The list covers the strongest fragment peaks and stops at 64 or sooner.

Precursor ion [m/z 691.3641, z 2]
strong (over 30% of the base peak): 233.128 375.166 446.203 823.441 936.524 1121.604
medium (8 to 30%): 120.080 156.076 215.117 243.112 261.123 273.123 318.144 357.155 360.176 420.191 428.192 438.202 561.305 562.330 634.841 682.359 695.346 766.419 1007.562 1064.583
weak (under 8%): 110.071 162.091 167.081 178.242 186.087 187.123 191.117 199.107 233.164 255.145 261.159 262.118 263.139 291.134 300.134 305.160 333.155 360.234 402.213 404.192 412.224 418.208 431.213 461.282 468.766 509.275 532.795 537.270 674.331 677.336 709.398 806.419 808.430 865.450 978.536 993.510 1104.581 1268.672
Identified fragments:
y3 360.234
y4 461.282
y5 562.330
y6 709.398
y7 766.419
y8 823.441
y8(2+) 412.224
y9 936.524
y9(2+) 468.766
y10 1007.562
y11 1064.583
y11(2+) 532.795
y12 1121.604
y12(2+) 561.305
y13 1268.672
y13(2+) 634.841
b2 261.123
b3 318.144
b4 375.166
b5 446.203
y8-NH3 806.419
y12-NH3 1104.581
b2-H2O 243.112
b3-H2O 300.134
b4-H2O 357.155
b5-H2O 428.192
a2 233.128
a5 418.208
prec-H2O(2+) 682.359
internal GGA 186.087
internal FGG 262.118
internal FGGA 333.155
imm(F) 120.080
Best candidate: [Acetyl]-AFGGALGGFTTGRK
Probability correct: 75%
Lower-ranked matches: something unlisted (25%)
Precursor neutral mass: 1380.714 Da

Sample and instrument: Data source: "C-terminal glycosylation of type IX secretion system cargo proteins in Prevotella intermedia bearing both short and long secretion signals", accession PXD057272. Source organism: Prevotella intermedia ATCC 25611 = DSM 20706. The sample: strain: ATCC 25611; medium: brain-heart infusion and tryptic soy broth with hemin, vitamin K and cysteine; time: 24 h growth. The digestion used trypsin. Instrument for these spectra: Orbitrap Fusion Lumos.